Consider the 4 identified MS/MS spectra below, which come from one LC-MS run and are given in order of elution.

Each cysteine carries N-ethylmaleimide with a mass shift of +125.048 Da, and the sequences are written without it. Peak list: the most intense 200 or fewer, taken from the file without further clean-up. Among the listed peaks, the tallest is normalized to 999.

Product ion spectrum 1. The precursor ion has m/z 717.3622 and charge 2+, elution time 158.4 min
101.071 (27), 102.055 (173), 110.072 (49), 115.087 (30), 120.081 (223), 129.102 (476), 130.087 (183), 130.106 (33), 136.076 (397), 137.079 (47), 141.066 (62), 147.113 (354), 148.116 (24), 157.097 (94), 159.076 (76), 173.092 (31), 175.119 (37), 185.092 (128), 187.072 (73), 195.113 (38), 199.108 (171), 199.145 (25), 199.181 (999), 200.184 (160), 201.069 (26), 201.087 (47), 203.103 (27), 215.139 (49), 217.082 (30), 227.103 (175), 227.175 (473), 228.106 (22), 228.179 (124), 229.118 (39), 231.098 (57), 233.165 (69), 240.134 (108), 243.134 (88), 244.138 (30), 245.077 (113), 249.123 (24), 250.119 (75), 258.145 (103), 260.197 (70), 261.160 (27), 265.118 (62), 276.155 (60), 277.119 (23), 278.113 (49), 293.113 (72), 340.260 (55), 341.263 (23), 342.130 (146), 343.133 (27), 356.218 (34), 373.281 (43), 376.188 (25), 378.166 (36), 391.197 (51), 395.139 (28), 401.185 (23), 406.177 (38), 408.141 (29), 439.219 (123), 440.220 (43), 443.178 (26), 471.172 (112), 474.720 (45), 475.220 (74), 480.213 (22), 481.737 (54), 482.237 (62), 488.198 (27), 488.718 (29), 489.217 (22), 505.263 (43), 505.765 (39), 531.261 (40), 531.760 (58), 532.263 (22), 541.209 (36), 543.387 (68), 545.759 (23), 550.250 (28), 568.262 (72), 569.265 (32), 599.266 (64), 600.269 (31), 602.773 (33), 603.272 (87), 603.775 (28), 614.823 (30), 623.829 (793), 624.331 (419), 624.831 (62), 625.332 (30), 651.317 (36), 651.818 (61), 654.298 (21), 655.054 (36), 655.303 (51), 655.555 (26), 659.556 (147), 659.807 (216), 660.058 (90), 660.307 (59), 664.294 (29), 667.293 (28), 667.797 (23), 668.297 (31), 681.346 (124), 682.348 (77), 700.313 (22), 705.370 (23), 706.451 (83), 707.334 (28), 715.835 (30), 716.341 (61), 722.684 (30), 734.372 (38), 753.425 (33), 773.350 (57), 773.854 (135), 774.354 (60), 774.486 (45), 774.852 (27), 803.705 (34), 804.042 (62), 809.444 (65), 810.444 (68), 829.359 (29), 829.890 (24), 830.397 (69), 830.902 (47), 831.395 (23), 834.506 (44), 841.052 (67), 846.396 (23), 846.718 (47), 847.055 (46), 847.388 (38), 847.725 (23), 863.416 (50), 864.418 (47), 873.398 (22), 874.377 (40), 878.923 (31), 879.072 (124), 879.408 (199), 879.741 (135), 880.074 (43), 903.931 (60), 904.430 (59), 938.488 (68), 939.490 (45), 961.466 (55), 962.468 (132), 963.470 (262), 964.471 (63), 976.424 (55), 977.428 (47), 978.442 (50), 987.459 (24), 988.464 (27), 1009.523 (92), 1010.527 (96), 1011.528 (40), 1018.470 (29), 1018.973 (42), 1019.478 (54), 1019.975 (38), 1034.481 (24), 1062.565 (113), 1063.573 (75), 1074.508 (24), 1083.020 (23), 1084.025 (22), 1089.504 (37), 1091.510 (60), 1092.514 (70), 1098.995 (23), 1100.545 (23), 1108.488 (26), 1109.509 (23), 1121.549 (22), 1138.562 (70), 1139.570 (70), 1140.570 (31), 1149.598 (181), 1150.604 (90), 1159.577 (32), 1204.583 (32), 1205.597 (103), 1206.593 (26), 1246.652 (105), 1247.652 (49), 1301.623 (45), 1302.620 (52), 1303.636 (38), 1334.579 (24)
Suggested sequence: ADPSCQYGLLLK selected as M+1 - 0.99
Explained peaks: y10^2 623.829, y1-H2O 129.102, y10^2+i 624.331, immonium Y 136.076, y1 147.113, y1-NH3 130.087, y9 1149.598, y11^2 681.346, y8 1062.565, y10 1246.652, y9+i 1150.604, y6 706.451, a2 159.076, y8+i 1063.573, b2 187.072, y2 260.197, y5 543.387, y10^2+2i 624.831, internal LLL 340.260, y10+i 1247.652, immonium Y+i 137.079, y7 834.506, y3 373.281, internal PSCQ 541.209, y1-H2O+i 130.106, y10^2+3i 625.332, y10-H2O^2 614.823, immonium Q 101.071, y1+i 148.116, internal LLL+i 341.263

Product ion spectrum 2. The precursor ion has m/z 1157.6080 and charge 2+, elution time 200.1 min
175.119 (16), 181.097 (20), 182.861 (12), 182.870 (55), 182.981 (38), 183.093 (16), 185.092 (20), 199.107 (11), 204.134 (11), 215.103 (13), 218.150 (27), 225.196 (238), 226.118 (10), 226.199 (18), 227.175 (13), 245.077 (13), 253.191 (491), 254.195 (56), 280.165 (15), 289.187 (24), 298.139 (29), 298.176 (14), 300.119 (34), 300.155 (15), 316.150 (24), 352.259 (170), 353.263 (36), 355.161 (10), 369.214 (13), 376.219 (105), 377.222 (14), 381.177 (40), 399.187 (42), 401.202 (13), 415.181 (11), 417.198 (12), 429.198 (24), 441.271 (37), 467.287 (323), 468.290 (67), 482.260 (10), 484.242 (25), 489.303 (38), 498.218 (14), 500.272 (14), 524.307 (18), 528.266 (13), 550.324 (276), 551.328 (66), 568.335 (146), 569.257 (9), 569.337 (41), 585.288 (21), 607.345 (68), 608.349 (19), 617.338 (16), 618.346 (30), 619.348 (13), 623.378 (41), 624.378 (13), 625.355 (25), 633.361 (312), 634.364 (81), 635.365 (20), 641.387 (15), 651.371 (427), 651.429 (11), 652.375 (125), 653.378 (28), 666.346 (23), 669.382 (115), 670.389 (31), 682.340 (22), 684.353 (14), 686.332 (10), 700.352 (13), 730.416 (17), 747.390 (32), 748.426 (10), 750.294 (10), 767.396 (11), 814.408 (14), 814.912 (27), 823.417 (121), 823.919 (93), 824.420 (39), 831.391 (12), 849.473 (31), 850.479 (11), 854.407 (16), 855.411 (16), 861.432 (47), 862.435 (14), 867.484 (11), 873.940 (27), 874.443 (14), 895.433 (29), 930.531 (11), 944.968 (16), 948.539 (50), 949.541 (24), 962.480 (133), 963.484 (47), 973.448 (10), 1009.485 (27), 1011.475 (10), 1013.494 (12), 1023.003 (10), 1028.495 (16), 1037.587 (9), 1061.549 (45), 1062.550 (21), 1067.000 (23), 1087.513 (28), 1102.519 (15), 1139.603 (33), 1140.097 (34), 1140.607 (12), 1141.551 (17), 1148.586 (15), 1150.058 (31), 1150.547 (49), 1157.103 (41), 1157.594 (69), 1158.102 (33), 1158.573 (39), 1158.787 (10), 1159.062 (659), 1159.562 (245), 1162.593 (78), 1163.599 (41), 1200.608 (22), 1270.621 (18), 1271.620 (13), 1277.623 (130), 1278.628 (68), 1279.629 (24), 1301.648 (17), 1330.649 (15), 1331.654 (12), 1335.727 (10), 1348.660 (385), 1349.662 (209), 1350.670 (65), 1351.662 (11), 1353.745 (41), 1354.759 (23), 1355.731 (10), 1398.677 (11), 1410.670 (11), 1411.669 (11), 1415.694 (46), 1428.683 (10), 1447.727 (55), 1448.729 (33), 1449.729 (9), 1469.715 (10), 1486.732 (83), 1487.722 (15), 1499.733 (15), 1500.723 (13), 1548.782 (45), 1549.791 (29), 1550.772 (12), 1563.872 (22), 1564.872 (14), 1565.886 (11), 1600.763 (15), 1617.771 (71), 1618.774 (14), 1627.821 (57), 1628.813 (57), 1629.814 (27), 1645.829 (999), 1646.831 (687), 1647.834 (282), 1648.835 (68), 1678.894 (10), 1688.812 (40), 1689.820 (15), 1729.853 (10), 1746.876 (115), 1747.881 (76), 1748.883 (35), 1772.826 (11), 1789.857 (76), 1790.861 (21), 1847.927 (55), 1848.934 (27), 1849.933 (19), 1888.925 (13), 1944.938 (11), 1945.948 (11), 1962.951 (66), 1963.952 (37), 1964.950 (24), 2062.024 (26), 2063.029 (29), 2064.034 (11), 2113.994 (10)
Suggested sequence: (+26.02)-LLVDTTPTVADTVTNEEISAAK - 0.85; or other - 0.15
Explained peaks: y16 1645.829, y16+i 1646.831, b2 253.191, b6-H2O 651.371, y13 1348.660, b4 467.287, y16+2i 1647.834, b5-H2O 550.324, a2 225.196, y13+i 1349.662, b3 352.259, b5 568.335, y9 962.480, y12 1277.623, b6-H2O+i 652.375, y16^2 823.417, y17 1746.876, b6 669.382, y4 376.219, y16^2+i 823.919, y11 1162.593, y17+i 1747.881, y12+i 1278.628, y16+3i 1648.835, b4+i 468.290, b5-H2O+i 551.328, y19 1962.951, y13+2i 1350.670, y16-H2O+i 1628.813, y16-H2O 1627.821, b2+i 254.195, y18 1847.927, y14 1447.727, b9-H2O 948.539, y9+i 963.484, y8 861.432, y15 1548.782, y10 1061.549, y11+i 1163.599, b5+i 569.337, y16^2+2i 824.420, y5 489.303, y19+i 1963.952, b3+i 353.263, y17+2i 1748.883, y14+i 1448.729, y7 747.390, b6+i 670.389, b8-H2O 849.473, y6 618.346, y15+i 1549.791, y20+i 2063.029, internal VDT-H2O 298.139, b6-H2O+2i 653.378, y16-H2O+2i 1629.814, y18+i 1848.934, y16-NH3^2 814.912, y17^2 873.940, y2 218.150, y20 2062.024, internal PTVAD 484.242, y3 289.187, y12+2i 1279.629, internal VDT 316.150, b9-H2O+i 949.541, y19+2i 1964.950, internal PTVADT 585.288, y10+i 1062.550, internal TP-H2O 181.097, y18+2i 1849.933, a2+i 226.199, y13-H2O 1330.649, internal TTP 300.155, internal PTV-H2O 280.165, a6 641.387, y17^2+i 874.443, y16-H2O^2 814.408, y8+i 862.435, y4+i 377.222, internal PTV 298.176, internal TTPT 401.202, internal PTVA 369.214, internal VD 215.103, y6+i 619.348, internal VDTT 417.198, y13-H2O+i 1331.654, internal TP 199.107, y13+3i 1351.662, b8-H2O+i 850.479, b8 867.484, y20+2i 2064.034, y19-H2O 1944.938, internal DTTP 415.181, y19-H2O+i 1945.948, b7-H2O 748.426, y17-NH3 1729.853, y20-NH3^2 1023.003, b10 1037.587, y14+2i 1449.729

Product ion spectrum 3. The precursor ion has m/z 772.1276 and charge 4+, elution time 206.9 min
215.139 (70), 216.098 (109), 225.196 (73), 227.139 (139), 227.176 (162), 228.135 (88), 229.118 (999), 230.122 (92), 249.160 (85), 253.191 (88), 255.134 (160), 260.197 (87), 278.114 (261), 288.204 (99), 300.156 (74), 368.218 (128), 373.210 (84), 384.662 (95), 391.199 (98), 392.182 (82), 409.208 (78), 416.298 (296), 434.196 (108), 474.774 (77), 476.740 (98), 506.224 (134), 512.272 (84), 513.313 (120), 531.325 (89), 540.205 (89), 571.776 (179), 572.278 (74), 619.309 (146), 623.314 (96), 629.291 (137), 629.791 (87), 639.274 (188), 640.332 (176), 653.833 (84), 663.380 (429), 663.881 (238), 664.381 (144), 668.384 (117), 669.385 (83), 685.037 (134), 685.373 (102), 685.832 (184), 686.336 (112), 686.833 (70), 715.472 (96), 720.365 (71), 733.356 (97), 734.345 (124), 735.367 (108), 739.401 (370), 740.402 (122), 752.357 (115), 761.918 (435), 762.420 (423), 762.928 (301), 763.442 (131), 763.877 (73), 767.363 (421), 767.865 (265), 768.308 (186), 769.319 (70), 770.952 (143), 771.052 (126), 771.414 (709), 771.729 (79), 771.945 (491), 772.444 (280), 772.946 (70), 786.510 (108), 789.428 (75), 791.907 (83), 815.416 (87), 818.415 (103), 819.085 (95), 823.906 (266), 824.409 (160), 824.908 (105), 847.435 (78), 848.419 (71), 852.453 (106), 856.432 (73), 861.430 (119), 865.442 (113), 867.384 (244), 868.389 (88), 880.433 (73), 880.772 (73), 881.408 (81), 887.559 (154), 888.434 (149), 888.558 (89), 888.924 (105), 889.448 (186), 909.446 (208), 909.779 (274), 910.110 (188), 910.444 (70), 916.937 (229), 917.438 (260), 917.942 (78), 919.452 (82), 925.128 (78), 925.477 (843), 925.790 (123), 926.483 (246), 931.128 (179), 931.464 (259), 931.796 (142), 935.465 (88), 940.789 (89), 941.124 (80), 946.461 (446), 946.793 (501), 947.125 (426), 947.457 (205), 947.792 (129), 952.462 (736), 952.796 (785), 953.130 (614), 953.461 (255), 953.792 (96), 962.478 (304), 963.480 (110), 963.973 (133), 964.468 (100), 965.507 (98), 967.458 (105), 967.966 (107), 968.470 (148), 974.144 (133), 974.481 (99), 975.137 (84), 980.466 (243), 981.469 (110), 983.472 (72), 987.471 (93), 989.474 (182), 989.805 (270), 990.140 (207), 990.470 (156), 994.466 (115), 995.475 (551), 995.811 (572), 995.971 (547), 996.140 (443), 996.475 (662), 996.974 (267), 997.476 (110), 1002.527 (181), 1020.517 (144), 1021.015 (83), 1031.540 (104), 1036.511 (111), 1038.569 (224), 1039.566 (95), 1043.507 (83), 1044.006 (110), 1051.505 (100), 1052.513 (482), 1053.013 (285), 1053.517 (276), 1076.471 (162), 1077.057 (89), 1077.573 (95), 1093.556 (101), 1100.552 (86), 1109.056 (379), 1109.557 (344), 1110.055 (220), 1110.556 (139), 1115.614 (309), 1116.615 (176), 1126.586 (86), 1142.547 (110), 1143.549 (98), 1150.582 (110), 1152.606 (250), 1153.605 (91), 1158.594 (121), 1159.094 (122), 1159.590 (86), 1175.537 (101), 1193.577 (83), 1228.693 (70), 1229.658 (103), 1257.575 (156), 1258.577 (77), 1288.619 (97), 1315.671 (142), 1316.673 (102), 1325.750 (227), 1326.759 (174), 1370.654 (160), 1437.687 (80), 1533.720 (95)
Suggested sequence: VEESGEHVILGTGELYLDCVM(+15.99)HDLRK selected as M+2 - 0.99
Explained peaks: b2 229.118, y24^3+i 952.796, y24^3 952.462, y25^3+3i 996.475, y24^3+2i 953.130, y25^3+i 995.811, y25^3 995.475, y17^2 1052.513, y25^3+2i 996.140, y11^2 767.363, y18^2 1109.056, y18^2+i 1109.557, b18-H2O^2 962.478, y3 416.298, y17^2+i 1053.013, y17^2+2i 1053.517, y23^3+i 909.779, y12^2 823.906, y11^2+i 767.865, y14^2+i 917.438, y24^3+3i 953.461, b8 867.384, b9 980.466, y14^2 916.937, y18^2+2i 1110.055, y23^3 909.446, y23^3+2i 910.110, y10^2 685.832, y8^2 571.776, internal IL 227.176, y10 1370.654, y12^2+i 824.409, y9 1257.575, y13^2 888.434, y15^2+2i 968.470, y17-CH4SO^2 1020.517, y18^2+3i 1110.556, y9^2 629.291, y19^2+i 1159.094, y19^2 1158.594, y4-H2O 513.313, y21^3 861.430, y5 668.384, y10^2+i 686.336, b11 1150.582, y8 1142.547, b9+i 981.469, y17-H2O^2+i 1044.006, internal GTG 216.098, y11-CH4SO^2 735.367, b8^2 434.196, y15^2+i 967.966, y12^2+2i 824.908, y15^2 967.458, y20^3 818.415, b10 1093.556, y8+i 1143.549, y11 1533.720, b7^2 384.662, b2+i 230.122, y4 531.325, y18-CH4SO^2 1077.057, y15-CH4SO^2 935.465, b8+i 868.389, y9^2+i 629.791, y6 815.416, y19-CH4SO^2 1126.586, y19^2+2i 1159.590, y18-NH3^2 1100.552, y10-CH4SO^2 653.833, y5+i 669.385, y12-CH4SO^2 791.907, y17-CH4SO^2+i 1021.015, y9-CH4SO 1193.577, y17-H2O^2 1043.507, internal YLD 392.182, b14 1437.687, y14^2+2i 917.942, y9+i 1258.577, internal GEL 300.156, y8^2+i 572.278, y13-CH4SO^2 856.432, y22^3 880.433, y22^3+i 880.772, b16-H2O^2 848.419, y23^3+3i 910.444, y10^2+2i 686.833

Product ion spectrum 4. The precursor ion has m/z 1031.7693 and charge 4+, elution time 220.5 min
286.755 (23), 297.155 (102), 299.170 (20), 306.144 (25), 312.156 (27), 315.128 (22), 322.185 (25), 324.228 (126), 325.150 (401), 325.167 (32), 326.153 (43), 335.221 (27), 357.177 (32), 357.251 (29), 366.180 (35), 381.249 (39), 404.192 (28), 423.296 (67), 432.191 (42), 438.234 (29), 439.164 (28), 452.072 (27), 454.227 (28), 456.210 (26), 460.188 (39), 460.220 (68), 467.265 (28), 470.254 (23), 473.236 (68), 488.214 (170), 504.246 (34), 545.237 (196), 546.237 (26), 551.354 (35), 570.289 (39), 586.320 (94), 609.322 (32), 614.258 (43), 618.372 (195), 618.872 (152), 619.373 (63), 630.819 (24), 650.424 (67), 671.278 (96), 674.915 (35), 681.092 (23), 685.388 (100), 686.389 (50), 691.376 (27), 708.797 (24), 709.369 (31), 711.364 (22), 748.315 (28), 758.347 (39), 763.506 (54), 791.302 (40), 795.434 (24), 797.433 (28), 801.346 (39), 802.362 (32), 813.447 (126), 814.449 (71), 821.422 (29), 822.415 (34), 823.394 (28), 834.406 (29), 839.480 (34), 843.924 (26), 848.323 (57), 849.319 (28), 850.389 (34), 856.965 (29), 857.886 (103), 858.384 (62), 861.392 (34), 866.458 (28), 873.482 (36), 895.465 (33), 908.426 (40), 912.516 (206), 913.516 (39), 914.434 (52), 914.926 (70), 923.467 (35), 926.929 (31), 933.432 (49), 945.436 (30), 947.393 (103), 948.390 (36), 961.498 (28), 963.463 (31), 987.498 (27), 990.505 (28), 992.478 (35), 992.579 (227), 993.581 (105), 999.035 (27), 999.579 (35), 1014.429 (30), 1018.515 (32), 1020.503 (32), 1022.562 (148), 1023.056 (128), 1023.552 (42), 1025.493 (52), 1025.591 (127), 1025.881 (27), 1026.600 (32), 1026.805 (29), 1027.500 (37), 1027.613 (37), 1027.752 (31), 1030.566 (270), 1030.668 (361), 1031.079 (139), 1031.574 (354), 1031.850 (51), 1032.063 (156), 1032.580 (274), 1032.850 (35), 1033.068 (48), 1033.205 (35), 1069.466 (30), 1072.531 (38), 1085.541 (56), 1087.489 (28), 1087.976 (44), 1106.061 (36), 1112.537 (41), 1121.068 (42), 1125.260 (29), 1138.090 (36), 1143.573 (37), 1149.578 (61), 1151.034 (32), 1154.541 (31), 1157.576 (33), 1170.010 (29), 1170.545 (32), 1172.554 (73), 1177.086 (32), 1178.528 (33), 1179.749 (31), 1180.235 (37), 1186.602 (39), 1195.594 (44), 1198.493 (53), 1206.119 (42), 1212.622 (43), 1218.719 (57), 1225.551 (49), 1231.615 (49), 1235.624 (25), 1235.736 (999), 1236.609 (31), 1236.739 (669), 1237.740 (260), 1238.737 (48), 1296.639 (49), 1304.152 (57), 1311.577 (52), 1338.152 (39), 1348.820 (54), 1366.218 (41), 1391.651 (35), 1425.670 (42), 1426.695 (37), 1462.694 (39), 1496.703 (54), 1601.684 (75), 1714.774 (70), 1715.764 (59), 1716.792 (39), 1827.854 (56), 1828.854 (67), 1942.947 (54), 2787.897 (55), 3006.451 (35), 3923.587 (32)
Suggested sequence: Q(+0.98)AAAYGCGVLGQFAGEQFAHTCAQIIPLLVQVINDPK selected as M+2 - 0.90
Explained peaks: y11 1235.736, y11+i 1236.739, b4-H2O 325.150, y11+2i 1237.740, y8 912.516, b6-H2O 545.237, y11^2 618.372, b5-H2O 488.214, y11^2+i 618.872, y9 1025.591, internal IIP 324.228, y7 813.447, b9 947.393, y6 685.388, y5 586.320, y7+i 814.449, y4 473.236, internal PLLV 423.296, internal PLLVQV 650.424, y11^2+2i 619.373, y11-NH3 1218.719, b8 848.323, y12 1348.820, y6+i 686.389, y11+3i 1238.737, b4-H2O+i 326.153, b7 791.302, y8+i 913.516, b9+i 948.390, y12^2 674.915, internal PLLVQ 551.354, y9+i 1026.600, internal GQFA 404.192, y4-NH3 456.210, b6-H2O+i 546.237, internal AAY 306.144, y7-H2O 795.434, internal GEQ 315.128, internal LGQ 299.170

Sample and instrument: The specimen is from Drosophila melanogaster. The sample: strain: S2R+; material: cells; genotype: control knockdown (lacZ dsRNA). Cleavage enzyme: trypsin. Which instrument and fragmentation? Q Exactive Plus and HCD.